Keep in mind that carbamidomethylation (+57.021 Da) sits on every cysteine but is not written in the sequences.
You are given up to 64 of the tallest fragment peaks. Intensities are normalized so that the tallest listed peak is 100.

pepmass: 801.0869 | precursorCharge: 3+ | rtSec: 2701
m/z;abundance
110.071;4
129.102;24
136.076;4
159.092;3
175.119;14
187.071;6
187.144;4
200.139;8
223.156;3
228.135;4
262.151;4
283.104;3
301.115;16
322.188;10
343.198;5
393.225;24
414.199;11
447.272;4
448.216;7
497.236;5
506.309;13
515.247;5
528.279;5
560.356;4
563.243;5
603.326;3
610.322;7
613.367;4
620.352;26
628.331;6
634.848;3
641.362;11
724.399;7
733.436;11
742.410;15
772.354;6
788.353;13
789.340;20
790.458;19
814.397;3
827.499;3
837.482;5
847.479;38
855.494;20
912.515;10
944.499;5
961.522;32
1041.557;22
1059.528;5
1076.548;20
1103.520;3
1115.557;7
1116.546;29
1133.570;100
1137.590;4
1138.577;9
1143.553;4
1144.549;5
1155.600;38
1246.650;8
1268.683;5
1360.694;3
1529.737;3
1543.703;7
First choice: KVN(deam)GQLTLGENIGDNGGLNIAFR
ID confidence: fairly confident
PTMs: deamidation on N3 | Backbone bonds with an ion: 19 of 22 | Order taken from the database: K1-N3, G4-Q5
Peak labels:
y1: 175.119
GE internal: 187.071
NI-CO internal: 200.139
NI internal: 228.135
N(deam)GQ internal: 301.115
y2: 322.188
b3: 343.198
y3: 393.225
N(deam)GQL internal: 414.199
y4: 506.309
b5: 528.279
y5-NH3: 603.326
a6: 613.367
y5: 620.352
b12++: 634.848
b6: 641.362
b7-H2O: 724.399
y6: 733.436
b7: 742.410
y7: 790.458
a8: 827.499
b8-H2O: 837.482
y8: 847.479
b8: 855.494
b9: 912.515
y9-NH3: 944.499
y9: 961.522
b10: 1041.557
y10-NH3: 1059.528
y10: 1076.548
y11-H2O: 1115.557
y11-NH3: 1116.546
y11: 1133.570
b11-H2O: 1137.590
b11-NH3: 1138.577
b11: 1155.600
y12: 1246.650
b12: 1268.683
y13: 1360.694
y15-NH3: 1529.737

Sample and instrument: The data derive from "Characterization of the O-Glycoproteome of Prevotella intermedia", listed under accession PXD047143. The sample was taken from Prevotella intermedia ATCC 25611 = DSM 20706. The sample: strain: ATCC 25611. The protein sample was treated with trypsin for digestion. Tandem mass spectra were obtained on Orbitrap Fusion Lumos.